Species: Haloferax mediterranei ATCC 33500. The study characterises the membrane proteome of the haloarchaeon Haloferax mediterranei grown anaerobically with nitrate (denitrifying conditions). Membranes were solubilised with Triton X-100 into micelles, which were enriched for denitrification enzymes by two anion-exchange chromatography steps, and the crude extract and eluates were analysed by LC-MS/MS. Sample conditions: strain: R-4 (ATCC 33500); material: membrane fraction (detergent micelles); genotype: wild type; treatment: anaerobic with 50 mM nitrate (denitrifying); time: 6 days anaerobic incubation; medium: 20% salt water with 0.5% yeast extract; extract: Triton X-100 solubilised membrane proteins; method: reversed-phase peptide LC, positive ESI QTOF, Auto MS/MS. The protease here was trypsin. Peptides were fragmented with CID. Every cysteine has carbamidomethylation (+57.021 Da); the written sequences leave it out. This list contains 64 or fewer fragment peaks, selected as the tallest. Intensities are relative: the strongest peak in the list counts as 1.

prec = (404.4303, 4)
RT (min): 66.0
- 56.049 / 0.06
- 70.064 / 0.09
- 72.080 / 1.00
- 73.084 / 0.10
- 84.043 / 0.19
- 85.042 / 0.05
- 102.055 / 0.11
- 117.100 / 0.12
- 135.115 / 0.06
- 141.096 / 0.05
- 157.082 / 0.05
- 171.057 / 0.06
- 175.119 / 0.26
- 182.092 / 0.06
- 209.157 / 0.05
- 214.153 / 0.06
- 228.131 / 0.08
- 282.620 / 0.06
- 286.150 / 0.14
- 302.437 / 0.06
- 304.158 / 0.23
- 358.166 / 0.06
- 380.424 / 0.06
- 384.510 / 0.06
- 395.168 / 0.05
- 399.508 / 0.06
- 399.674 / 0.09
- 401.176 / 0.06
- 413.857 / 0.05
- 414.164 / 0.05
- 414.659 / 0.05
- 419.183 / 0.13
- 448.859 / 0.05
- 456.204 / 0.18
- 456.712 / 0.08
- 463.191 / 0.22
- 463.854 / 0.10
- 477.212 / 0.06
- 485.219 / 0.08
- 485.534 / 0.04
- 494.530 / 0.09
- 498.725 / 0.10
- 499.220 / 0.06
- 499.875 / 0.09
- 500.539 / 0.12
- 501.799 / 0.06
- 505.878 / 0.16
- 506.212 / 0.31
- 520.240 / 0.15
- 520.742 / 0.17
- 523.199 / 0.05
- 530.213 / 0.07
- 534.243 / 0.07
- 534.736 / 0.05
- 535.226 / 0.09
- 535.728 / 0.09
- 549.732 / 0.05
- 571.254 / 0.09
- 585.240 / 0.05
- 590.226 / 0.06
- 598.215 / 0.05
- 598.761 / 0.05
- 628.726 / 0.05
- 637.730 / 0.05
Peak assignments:
y1 +R 175.119
y2 +E 304.158
y3 +D 419.183
y7^2 414.164
y10^2 +WCT 637.730
b2 +VQ 228.131
y2-H2O 286.150
y3-H2O 401.176
y10-H2O^2 628.726
V immonium 72.080
E-H2O immonium 84.043
V immonium iso1 73.084
Sequence: VQLWCTIGAEDER with a calcium ion in place of two protons (+37.947 Da); the site is not settled
Chance of being right: 90%
Other candidates: none close
From protein: Uncharacterized protein (HFX_0661, I3R2C5); Residues: 42-54; Protein's organism: Haloferax mediterranei; Precursor neutral mass: 1613.692 Da